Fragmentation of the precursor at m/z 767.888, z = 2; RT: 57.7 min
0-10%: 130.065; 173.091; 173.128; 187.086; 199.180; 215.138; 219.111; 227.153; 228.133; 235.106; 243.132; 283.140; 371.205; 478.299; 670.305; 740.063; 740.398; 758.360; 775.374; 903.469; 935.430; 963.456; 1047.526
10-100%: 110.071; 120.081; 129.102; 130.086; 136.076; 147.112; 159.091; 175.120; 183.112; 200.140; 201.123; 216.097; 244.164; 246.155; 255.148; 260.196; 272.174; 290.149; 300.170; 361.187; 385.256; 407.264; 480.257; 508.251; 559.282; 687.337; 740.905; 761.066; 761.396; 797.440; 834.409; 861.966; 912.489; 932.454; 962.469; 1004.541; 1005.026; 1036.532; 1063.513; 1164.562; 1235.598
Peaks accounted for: 175.120 y1+, 246.155 y2+, 559.282 y5+, 687.337 y6+, 834.409 y7+, 962.469 y8+, 1063.513 y9+, 1164.562 y10+, 1235.598 y11+, 300.170 b2+, 371.205 b3+, 272.174 a2+, 173.091 internal AT, 120.081 imm(F), 159.091 imm(W)
Assignment: WIATTQFQPTDAR, probability 99%
Calculated monoisotopic mass: 1533.7576 Da
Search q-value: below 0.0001
Stretches of unproven order: W1-I2, P9-D11

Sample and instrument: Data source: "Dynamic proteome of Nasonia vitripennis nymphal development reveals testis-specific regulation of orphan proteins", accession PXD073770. Source organism: Nasonia vitripennis. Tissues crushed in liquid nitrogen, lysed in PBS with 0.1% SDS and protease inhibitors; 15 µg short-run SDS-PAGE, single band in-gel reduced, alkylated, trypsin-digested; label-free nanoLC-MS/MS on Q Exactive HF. The protein sample was treated with trypsin for digestion. The peptides were measured on Q Exactive HF.